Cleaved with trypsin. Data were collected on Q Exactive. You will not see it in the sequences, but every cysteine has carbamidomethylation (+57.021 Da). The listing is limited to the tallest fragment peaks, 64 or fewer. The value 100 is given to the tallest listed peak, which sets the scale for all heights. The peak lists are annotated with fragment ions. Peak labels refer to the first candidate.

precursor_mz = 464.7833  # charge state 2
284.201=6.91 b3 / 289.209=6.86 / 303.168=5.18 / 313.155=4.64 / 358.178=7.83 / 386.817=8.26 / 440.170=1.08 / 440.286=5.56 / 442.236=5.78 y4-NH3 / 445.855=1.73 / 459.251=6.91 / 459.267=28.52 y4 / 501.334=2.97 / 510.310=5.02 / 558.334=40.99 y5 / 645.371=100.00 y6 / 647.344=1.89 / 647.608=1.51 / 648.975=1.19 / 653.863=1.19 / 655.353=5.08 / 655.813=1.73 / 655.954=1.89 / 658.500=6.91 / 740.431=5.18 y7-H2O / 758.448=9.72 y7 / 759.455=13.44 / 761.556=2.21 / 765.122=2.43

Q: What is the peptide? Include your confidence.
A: GLLSVGNLR
Probability correct: 0.99

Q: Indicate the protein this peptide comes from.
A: NADH-ubiquinone oxidoreductase chain 5 (ND5, P08739), residues 537 to 545.

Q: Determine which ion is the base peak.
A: Ion y6 is the peak at m/z 645.371: the last 6 residues (SVGNLR), charge 1+.